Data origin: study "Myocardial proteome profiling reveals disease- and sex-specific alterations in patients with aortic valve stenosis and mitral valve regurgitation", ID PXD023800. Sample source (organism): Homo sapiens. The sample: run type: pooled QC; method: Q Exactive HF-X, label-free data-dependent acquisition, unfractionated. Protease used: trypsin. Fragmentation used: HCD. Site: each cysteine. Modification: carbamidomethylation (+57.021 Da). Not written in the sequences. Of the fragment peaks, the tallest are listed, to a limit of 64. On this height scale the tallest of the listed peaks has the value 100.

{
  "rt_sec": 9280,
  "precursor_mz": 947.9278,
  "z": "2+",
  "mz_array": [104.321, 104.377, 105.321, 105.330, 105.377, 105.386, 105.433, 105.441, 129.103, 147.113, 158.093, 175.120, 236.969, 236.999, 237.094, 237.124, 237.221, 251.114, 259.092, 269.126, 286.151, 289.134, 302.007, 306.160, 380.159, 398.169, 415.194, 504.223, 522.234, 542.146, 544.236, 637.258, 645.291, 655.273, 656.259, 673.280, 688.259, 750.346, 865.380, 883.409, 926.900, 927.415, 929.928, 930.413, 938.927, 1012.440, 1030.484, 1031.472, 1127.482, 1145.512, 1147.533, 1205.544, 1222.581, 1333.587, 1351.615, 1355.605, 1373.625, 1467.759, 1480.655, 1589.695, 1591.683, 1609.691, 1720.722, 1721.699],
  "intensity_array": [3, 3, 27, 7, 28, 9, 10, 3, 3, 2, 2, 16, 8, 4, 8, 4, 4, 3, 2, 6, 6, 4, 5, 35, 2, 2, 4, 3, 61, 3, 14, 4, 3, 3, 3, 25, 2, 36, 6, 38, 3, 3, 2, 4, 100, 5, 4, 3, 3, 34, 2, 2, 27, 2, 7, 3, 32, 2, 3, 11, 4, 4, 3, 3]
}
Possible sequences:
* EREEEPLFDIDSEMR 0.99
Theoretical neutral mass: 1893.8415 Da; Bonds covered: 11 of 14; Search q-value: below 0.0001; Protein: Titin (TTN, Q8WZ42); Species: Homo sapiens; Precursor neutral mass: 1893.841 Da; Residues whose order the peaks leave open: E1-R2, P6-L7, S12-E13
Ions assigned:
158.093 → y1-NH3
175.120 → y1
259.092 → internal-EE
269.126 → b2-NH3
286.151 → b2
289.134 → y2-NH3
306.160 → y2
398.169 → b3-NH3
415.194 → b3
504.223 → y4-H2O
522.234 → y4
544.236 → b4
637.258 → y5
655.273 → b5-H2O
656.259 → b5-NH3
673.280 → b5
750.346 → y6
865.380 → y7
883.409 → b7
938.927 → parent-H2O++
1012.440 → y8
1030.484 → b8
1145.512 → b9
1205.544 → y10-NH3
1222.581 → y10
1351.615 → y11
1355.605 → b11-H2O
1373.625 → b11
1480.655 → y12
1589.695 → b13
1591.683 → y13-H2O
1609.691 → y13
1720.722 → b14